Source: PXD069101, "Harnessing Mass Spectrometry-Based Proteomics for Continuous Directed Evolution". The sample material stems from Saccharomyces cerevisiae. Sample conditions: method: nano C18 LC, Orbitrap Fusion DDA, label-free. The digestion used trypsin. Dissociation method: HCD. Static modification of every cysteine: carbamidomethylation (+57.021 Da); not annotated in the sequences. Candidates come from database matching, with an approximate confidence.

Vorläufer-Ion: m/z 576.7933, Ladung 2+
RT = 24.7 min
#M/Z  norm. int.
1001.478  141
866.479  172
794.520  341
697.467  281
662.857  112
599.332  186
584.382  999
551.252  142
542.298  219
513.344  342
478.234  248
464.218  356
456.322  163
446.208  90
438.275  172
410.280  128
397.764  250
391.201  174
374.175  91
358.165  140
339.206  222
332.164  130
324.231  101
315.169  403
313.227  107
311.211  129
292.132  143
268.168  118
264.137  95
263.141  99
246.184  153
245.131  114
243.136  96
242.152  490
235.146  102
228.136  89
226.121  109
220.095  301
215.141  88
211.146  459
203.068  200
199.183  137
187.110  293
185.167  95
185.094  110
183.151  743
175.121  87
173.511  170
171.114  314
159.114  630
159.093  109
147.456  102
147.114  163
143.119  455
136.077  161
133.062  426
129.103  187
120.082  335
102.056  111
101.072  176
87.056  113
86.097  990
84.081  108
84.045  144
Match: GIAVFNSPFSN, probability 99%
PTMs: none | Formula: C53H77N13O16 | Explained intensity: 30% | Bonds covered: 6 of 10 | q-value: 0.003 | Measured neutral mass: 1151.572 Da
Ion assignments:
| m/z | ion |
|---|---|
| 133.062 | y1+ |
| 220.095 | y2+ |
| 464.218 | y4+ |
| 551.252 | y5+ |
| 171.114 | b2+ |
| 242.152 | b3+ |
| 203.068 | y2-NH3+ |
| 446.208 | y4-H2O+ |
| 143.119 | a2+ |
| 332.164 | int(SPF) |
| 86.097 | immonium L/I |
| 87.056 | immonium N |
| 120.082 | immonium F |